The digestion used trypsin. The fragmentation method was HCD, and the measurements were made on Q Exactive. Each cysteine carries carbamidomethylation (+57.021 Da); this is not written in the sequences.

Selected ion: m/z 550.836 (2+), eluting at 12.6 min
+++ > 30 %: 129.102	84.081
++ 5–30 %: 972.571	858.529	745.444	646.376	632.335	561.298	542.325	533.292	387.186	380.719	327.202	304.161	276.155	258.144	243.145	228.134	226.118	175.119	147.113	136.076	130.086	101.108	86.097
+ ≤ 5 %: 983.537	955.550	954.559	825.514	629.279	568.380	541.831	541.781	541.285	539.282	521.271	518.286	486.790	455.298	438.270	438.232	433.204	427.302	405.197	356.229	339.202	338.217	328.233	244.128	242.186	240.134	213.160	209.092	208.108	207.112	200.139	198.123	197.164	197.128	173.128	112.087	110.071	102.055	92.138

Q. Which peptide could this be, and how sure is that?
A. KNIVIKEEK [0.99]

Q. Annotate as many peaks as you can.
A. 129.102 = y_1-H2O, 84.081 = imm(K-NH3), 226.118 = b_2-NH3, 147.113 = y_1, 972.571 = y_8, 86.097 = imm(L/I), 745.444 = y_6, 101.108 = a_1, 646.376 = y_5, 258.144 = y_2-H2O, 858.529 = y_7, 533.292 = y_4, 130.086 = y_1-NH3, 276.155 = y_2, 542.325 = p-NH3 2+, 327.202 = internal NIV, 243.145 = b_2, 387.186 = y_3-H2O, 405.197 = y_3, 541.831 = p-H2O 2+, 356.229 = b_3, 339.202 = b_3-NH3, 455.298 = b_4, 338.217 = b_3-H2O, 438.270 = b_4-NH3, 954.559 = b_8, 328.233 = a_3, 486.790 = y_8 2+, 427.302 = a_4, 568.380 = b_5, 955.550 = y_8-NH3, 825.514 = b_7, 102.055 = imm(E)

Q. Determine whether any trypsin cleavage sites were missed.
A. 2 left uncut: after K1 and K6.

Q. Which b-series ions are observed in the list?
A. b2, b3, b4, b5, b7 and b8.